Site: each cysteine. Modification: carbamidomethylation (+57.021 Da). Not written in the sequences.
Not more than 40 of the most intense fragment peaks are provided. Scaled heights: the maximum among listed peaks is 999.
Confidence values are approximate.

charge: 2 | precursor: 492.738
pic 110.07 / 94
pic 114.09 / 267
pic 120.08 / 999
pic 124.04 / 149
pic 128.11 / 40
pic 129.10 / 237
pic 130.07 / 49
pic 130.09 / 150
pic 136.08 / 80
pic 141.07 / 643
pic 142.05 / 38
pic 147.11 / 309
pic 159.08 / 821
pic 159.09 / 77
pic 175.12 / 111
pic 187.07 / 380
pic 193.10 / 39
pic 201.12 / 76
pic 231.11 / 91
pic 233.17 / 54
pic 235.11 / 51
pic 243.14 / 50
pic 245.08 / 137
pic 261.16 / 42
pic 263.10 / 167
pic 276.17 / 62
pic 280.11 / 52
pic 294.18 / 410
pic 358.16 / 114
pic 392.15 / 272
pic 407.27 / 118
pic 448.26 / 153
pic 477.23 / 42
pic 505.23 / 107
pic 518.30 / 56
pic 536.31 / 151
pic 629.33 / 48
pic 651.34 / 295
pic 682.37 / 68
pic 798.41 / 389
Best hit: GEFDELFK, firm, 99%
Mods: none | Intensity explained: 72% | Cleavages seen: 6 of 7 | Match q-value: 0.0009 | Protein match: CHK kinase-like domain-containing protein (101742632, A0A8R1WI00) | Organism: Bombyx mori | Precursor neutral mass: 983.461 Da
Ion assignments:
pic 110.07 / 94 none
pic 114.09 / 267 none
pic 120.08 / 999 Imm-F
pic 124.04 / 149 none
pic 128.11 / 40 none
pic 129.10 / 237 y1-H2O
pic 130.07 / 49 none
pic 130.09 / 150 y1-NH3
pic 136.08 / 80 none
pic 141.07 / 643 none
pic 142.05 / 38 none
pic 147.11 / 309 y1
pic 159.08 / 821 a2
pic 159.09 / 77 none
pic 175.12 / 111 none
pic 187.07 / 380 b2
pic 193.10 / 39 none
pic 201.12 / 76 none
pic 231.11 / 91 none
pic 233.17 / 54 int(LF-CO)
pic 235.11 / 51 int(FD-CO)
pic 243.14 / 50 int(EL)
pic 245.08 / 137 int(DE)
pic 261.16 / 42 int(LF)
pic 263.10 / 167 int(FD)
pic 276.17 / 62 y2-H2O
pic 280.11 / 52 none
pic 294.18 / 410 y2
pic 358.16 / 114 int(DEL)
pic 392.15 / 272 int(EFD)
pic 407.27 / 118 y3
pic 448.26 / 153 none
pic 477.23 / 42 none
pic 505.23 / 107 int(FDEL)
pic 518.30 / 56 y4-H2O
pic 536.31 / 151 y4
pic 629.33 / 48 none
pic 651.34 / 295 y5
pic 682.37 / 68 none
pic 798.41 / 389 y6

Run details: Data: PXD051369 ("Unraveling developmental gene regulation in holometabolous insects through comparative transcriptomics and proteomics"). The sample comes from Bombyx mori. Conditions of this sample: material: whole animal; time: pupa, day 3 post-pupation; stage: pupa. Enzymatic digestion was performed using trypsin. Data were collected with HCD fragmentation on Orbitrap Exploris 480.